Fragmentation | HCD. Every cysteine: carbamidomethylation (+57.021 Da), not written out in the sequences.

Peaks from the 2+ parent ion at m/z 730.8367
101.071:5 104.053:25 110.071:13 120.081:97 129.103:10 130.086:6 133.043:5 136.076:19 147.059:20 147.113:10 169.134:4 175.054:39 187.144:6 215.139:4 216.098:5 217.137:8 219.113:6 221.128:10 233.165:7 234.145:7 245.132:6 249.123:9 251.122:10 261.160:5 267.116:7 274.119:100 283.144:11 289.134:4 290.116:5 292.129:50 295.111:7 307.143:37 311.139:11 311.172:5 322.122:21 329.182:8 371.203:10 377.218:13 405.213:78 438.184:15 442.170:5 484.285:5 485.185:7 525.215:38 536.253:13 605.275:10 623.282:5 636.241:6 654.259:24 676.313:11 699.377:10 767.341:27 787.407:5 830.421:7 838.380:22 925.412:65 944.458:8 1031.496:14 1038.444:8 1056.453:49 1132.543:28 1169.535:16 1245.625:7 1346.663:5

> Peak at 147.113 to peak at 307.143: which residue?
The two peaks differ by 160.030; this matches cysteine (C) with carbamidomethylation, residue mass 160.031.

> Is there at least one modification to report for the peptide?
Yes, modified as follows: carbamylation on the N-terminus.

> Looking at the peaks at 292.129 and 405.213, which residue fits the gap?
Peak-to-peak difference 113.084; matches leucine or isoleucine (L/I), residue mass 113.084.

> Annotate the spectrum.
147.113 = y1; 307.143 = y2; 438.184 = y3; 525.215 = y4; 654.259 = y5; 767.341 = y6; 838.380 = y7; 925.412 = y8; 1056.453 = y9; 1169.535 = y10; 292.129 = b2; 405.213 = b3; 536.253 = b4; 623.282 = b5; 129.103 = y1-H2O; 130.086 = y1-NH3; 289.134 = y2-H2O; 290.116 = y2-NH3; 636.241 = y5-H2O; 1038.444 = y9-H2O; 274.119 = b2-H2O; 605.275 = b5-H2O; 676.313 = b6-H2O; 377.218 = a3; 217.137 = internal-LM-CO; 233.165 = internal-FL-CO; 245.132 = internal-LM; 261.160 = internal-FL; 104.053 = Imm-M; 120.081 = Imm-F; 133.043 = Imm-C(cam)

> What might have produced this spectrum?
(+43.01)-TFLMSALESMCK (prob. 99%)